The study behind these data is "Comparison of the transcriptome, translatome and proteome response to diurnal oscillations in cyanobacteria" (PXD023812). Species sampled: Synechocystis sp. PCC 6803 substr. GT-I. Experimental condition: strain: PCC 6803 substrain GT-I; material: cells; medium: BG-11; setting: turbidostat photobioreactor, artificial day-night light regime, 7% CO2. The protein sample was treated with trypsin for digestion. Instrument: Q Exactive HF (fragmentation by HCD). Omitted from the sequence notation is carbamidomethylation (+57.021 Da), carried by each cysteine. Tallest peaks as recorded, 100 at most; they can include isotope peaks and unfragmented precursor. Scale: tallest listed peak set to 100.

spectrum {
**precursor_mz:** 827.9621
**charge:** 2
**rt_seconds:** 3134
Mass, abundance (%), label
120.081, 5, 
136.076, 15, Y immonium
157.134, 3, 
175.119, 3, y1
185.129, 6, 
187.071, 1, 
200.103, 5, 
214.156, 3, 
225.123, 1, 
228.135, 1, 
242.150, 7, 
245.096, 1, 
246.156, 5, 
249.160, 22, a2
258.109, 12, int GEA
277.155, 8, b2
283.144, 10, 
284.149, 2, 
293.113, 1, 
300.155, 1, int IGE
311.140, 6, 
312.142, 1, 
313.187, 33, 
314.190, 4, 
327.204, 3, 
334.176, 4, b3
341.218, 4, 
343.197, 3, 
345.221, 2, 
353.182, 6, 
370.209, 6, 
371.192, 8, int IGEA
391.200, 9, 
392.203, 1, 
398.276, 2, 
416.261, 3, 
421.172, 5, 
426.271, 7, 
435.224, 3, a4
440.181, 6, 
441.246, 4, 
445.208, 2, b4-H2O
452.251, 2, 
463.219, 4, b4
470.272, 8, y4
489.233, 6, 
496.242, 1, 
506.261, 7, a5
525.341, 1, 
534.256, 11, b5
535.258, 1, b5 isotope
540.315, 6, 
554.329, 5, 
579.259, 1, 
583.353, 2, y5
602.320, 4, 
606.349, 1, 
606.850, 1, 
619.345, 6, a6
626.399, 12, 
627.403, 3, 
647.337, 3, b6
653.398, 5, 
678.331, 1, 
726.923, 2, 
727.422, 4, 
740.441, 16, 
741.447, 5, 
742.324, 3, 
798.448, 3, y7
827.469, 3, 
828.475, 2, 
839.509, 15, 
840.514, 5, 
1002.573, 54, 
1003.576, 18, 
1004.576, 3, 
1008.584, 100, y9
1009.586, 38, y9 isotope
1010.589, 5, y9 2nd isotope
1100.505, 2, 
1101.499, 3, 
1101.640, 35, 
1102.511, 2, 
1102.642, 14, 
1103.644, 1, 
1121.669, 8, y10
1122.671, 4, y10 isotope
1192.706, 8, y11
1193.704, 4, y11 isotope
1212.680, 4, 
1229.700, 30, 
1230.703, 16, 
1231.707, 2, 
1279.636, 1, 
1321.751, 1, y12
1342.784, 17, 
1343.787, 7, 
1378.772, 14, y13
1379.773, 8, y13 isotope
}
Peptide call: YIGEAIPLTNIPTPR
Probability correct: 0.99
Close rivals: nothing close
Chemical formula: C76H123N19O22 | Calculated monoisotopic mass: 1653.9090 Da | Protein: Uncharacterized methyltransferase slr0309 (slr0309, Q55914) | Location: 143-157 | Precursor neutral mass: 1653.910 Da | Order taken from the database: Y1-I2, P7-L8, T9-N10, P12-P14
Likely also present: IAQLQVYVNPIAVAR, charge 2, m/z 827.99; its peaks: 185.13: b2, 246.16: y2, 313.19: b3, 416.26: y4, 426.27: b4, 554.33: b5, 626.40: y6, 653.40: b6, 740.44: y7, 839.51: y8, 1002.57: y9, 1101.64: y10, 1229.70: y11, 1342.78: y12